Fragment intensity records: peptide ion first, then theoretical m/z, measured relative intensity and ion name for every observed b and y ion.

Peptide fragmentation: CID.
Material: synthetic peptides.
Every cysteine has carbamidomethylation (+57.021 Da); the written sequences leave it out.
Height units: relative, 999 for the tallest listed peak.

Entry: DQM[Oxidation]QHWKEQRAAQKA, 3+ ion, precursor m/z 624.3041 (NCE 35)
218.150	62	y2
244.093	187	b2
386.725	375	y7 2+
451.246	125	y8 2+
515.294	312	y9 2+
550.235	624	b8 2+
608.333	687	y10 2+
656.246	187	b5
676.863	250	y11 2+
692.315	125	b10 2+
740.892	312	y12 2+
763.352	250	b12 2+
772.442	125	y7
814.410	749	y13 2+
827.381	999	b13 2+
842.325	125	b6
891.429	125	b14 2+
901.485	62	y8
1099.463	125	b8

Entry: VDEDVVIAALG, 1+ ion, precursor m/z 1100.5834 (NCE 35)
657.309	20	b6
770.393	40	b7
841.430	70	b8
912.467	430	b9
1025.551	999	b10

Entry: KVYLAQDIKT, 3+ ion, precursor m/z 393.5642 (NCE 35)
120.066	60	y1
228.171	50	b2
238.639	100	y4 2+
248.160	110	y2
252.663	20	b4 2+
288.181	410	b5 2+
302.669	340	y5 2+
338.187	160	y6 2+
352.211	749	b6 2+
361.245	200	y3
409.724	130	b7 2+
466.266	70	b8 2+
476.271	999	y4
504.318	599	b4
525.795	200	y9 2+
530.313	430	b9 2+
575.355	609	b5
604.330	310	y5
675.367	10	y6
703.414	40	b6
818.441	20	b7
931.525	60	b8

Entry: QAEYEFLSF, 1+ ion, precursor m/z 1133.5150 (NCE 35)
329.146	20	b3
492.209	40	b4
513.271	20	y4
621.251	190	b5
642.313	30	y5
768.320	320	b6
805.377	100	y6
881.404	999	b7
934.419	40	y7
968.436	749	b8

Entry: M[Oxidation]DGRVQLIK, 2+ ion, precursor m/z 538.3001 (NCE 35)
260.197	70	y2
263.070	20	b2
320.091	10	b3
352.163	60	b6 2+
373.281	40	y3
407.269	999	y7 2+
408.705	230	b7 2+
465.247	60	b8 2+
476.192	80	b4
501.340	20	y4
575.261	20	b5
600.408	20	y5
703.319	120	b6
813.531	50	y7
816.403	340	b7
928.557	20	y8
929.487	430	b8

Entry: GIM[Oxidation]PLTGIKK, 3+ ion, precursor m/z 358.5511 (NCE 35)
171.113	110	b2
318.148	40	b3
378.753	240	y7 2+
445.313	10	y4
452.270	999	y8 2+

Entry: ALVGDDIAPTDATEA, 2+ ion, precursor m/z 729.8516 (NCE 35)
284.197	20	b3
320.145	20	y3
391.182	20	y4
456.245	30	b5
506.209	20	y5
571.272	40	b6
607.257	20	y6
684.356	969	b7
704.310	999	y7
755.393	889	b8
775.347	430	y8
888.431	10	y9
953.494	40	b10
1003.458	30	y10
1068.521	60	b11
1139.558	70	b12
1175.506	60	y12
1240.606	100	b13

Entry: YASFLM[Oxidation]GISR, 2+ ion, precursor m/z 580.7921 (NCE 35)
175.119	22	y1
235.108	252	b2
262.151	220	y2
322.140	110	b3
346.692	66	y6 2+
375.235	33	y3
420.226	33	y7 2+
432.257	373	y4
463.742	450	y8 2+
469.208	33	b4
499.260	55	y9 2+
692.376	538	y6
729.328	132	b6
786.349	22	b7
839.444	296	y7
899.433	176	b8
926.476	999	y8
986.465	44	b9
997.514	55	y9

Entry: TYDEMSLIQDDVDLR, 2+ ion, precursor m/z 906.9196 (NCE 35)
288.203	80	y2
380.145	30	b3
403.230	120	y3
430.709	20	y7 2+
502.298	50	y4
509.188	60	b4
587.309	120	y10 2+
617.325	90	y5
640.228	80	b5
717.351	60	y12 2+
727.260	70	b6
732.352	300	y6
774.864	70	y13 2+
840.344	180	b7
856.396	30	y14 2+
860.411	999	y7
953.428	230	b8
973.495	809	y8
1081.487	110	b9
1086.579	260	y9
1173.611	400	y10
1196.514	50	b10
1304.651	90	y11
1311.541	50	b11
1410.609	140	b12
1433.694	30	y12
1525.636	80	b13
1548.721	50	y13
1638.720	60	b14